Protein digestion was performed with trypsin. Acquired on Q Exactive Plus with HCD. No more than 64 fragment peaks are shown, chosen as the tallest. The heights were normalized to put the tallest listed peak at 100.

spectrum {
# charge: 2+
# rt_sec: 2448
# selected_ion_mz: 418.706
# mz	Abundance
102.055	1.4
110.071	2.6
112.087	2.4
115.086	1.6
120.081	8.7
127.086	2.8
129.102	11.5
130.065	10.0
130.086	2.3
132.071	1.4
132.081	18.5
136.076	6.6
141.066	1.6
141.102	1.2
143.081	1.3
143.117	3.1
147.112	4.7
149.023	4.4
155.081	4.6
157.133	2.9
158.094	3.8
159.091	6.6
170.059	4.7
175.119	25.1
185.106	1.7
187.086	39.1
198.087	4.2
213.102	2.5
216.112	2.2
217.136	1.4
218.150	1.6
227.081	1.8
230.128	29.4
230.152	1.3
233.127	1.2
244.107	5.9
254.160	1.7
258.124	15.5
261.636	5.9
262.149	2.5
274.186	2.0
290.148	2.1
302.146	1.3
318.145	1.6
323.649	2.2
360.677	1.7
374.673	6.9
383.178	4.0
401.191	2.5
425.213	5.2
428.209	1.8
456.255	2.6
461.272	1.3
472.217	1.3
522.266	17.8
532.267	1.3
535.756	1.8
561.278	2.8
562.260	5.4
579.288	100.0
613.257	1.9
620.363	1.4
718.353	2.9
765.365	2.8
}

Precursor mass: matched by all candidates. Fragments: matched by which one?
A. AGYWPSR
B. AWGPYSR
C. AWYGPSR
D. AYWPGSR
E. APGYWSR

Best fit: B
Looking at matched b and y ions, we get 3 for A, 9 for B, 6 for C, 3 for D and 3 for E.

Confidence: high
Peaks accounted for: Imm-R-NH3 112.087, int GP-CO 127.086, Imm-Y 136.076, int GP 155.081, y1-NH3 158.094, Imm-W 159.091, y1 175.119, int WG-CO 216.112, a2 230.128, int WG 244.107, b2 258.124, y4^2 261.636, y2 262.149, y5^2 290.148, int GPY 318.145, y6-NH3^2 374.673, y3 425.213, y4 522.266, y5-H2O 561.278, y5-NH3 562.260, y5 579.288, y6 765.365